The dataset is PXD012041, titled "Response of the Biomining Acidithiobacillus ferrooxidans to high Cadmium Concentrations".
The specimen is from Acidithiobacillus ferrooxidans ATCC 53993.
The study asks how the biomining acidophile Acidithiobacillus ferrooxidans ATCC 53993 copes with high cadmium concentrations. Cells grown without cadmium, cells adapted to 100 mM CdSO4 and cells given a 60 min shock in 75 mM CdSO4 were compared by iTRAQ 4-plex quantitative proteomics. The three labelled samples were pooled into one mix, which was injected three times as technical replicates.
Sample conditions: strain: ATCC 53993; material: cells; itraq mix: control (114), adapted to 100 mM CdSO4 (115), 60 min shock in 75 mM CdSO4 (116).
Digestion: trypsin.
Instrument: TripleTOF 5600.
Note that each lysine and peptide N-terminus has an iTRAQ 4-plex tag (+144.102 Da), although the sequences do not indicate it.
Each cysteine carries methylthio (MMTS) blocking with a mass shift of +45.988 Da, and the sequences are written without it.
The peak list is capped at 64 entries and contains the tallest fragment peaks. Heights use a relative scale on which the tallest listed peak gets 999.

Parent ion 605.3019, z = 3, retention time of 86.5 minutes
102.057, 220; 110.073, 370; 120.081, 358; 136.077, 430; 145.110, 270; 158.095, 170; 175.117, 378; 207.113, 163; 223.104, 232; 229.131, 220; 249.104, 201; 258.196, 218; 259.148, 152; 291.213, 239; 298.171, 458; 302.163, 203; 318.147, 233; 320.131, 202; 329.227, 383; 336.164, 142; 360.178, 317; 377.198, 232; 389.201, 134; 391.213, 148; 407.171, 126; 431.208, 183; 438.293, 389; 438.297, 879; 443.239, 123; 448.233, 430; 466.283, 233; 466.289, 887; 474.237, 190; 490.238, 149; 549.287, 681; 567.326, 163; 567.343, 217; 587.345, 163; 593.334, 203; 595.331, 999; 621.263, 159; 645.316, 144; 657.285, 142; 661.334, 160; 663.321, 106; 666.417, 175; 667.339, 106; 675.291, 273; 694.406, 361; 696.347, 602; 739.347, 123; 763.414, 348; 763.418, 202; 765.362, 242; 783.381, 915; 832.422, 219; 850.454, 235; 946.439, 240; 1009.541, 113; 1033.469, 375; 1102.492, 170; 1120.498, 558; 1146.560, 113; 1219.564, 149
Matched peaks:
* 110.07 = imm(H)
* 120.08 = imm(F)
* 136.08 = imm(Y)
* 145.11 = cleaved tag
* 158.10 = y1-NH3
* 175.12 = y1
* 229.13 = y2-NH3
* 258.20 = b1
* 298.17 = b4++
* 329.23 = b2
* 377.20 = y3
* 391.21 = b6++
* 431.21 = y4-NH3
* 438.29 = a3
* 448.23 = y4
* 466.29 = b3
* 549.29 = y5
* 595.33 = b4
* 694.41 = b5
* 696.35 = y6
* 763.42 = b6-H2O
* 765.36 = y7-H2O
* 783.38 = y7
* 850.45 = b7-H2O
* 946.44 = y8
* 1033.47 = y9
* 1102.49 = y10-H2O
* 1120.50 = y10
* 1219.56 = y11
Candidate peptides:
1) IAHEVSSYSFTAMAR [0.99]
Modified residues: only the fixed ones
Formula: C77[13C]3H124N21[15N]O24S
Precursor error: -6.2 ppm
Share of listed intensity explained: 61%
Cleavages seen: 13 of 14
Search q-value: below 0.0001
From protein: Enoyl-[acyl-carrier-protein] reductase [NADH] (DN052_06130, A0A2W1KJR0)
Position in protein: 115-129
Taxon: Acidithiobacillus ferrooxidans
Precursor neutral mass: 1812.884 Da
Order taken from the database: M13-A14